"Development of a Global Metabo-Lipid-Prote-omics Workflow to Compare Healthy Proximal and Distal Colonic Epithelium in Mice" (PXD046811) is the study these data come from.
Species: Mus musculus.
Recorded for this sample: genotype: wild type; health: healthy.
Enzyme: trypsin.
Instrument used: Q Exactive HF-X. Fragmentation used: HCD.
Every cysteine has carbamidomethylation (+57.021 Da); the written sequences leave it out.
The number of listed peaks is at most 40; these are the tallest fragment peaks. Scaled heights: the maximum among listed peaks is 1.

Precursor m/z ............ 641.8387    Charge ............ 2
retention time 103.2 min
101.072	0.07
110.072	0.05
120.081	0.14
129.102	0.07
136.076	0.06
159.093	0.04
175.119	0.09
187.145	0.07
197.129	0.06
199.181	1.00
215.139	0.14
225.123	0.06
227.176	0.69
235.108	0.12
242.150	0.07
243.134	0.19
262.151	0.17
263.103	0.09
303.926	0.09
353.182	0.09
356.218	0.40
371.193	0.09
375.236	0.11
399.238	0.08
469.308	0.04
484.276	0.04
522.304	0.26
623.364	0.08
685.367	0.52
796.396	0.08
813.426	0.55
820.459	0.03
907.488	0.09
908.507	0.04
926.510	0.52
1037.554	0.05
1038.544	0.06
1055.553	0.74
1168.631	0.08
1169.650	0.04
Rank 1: DFLSGIQVEFK (0.90)
Mods: none; Formula: C60H91N13O18; Theoretical neutral mass: 1281.6605 Da; Error: +1.8 ppm; Organism: Mus musculus; Order not shown by the fragments: D1-F2, G5-K11
Assignments: immonium F = 120.081 | a2 = 235.108 | b2 = 263.103 | y8 = 907.488 | y1-H2O = 129.102 | immonium Q = 101.072 | y7 = 820.459
Likely interfering peptide: LLELQYFISR (2+), giving y1 = 175.119 | b2 = 227.176 | y2 = 262.151 | b3 = 356.218 | y3 = 375.236 | y4 = 522.304 | y5 = 685.367 | y6 = 813.426 | y7 = 926.510 | y8 = 1055.553 | y9 = 1168.631